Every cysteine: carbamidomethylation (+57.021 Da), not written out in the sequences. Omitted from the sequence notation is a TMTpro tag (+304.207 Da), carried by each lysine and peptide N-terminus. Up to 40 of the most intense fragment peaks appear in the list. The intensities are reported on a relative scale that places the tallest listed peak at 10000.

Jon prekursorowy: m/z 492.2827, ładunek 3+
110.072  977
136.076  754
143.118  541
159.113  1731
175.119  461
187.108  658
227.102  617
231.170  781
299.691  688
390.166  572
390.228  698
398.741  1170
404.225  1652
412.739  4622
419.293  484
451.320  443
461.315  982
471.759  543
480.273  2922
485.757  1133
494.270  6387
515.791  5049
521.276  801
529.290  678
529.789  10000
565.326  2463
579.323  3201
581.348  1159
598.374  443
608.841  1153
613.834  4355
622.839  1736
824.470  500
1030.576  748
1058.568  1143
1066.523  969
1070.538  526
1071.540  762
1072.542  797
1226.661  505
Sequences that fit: {"RHPEYAVSVL": "99%"}
Chemical formula: C61[13C]7H108N16[15N]2O18 | Bonds covered: 7 of 9 | Organism: Bos taurus | Precursor neutral mass: 1473.826 Da | Peptide ends: one end was not made by the enzyme | Stretches of unproven order: P3-E4, V9-L10
Labelled peaks:
110.072	imm. H
136.076	imm. Y
159.113	internal VS-CO
187.108	internal VS
227.102	internal PE
231.170	y2
299.691	b2++
390.166	internal PEY
404.225	b4-NH3++
412.739	b4++
461.315	b1
485.757	b5-NH3++
494.270	b5++
521.276	b6-NH3++
529.789	b6++
579.323	b7++
581.348	b2-NH3
598.374	b2
613.834	b8-H2O++
622.839	b8++
824.470	b4
1030.576	a6
1058.568	b6
1226.661	b8-H2O

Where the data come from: Organism of origin: Homo sapiens. Sample details: strain: PC3; fraction: 8. Enzymatic digestion was performed using trypsin. Precursors were fragmented using HCD; instrument: Q Exactive.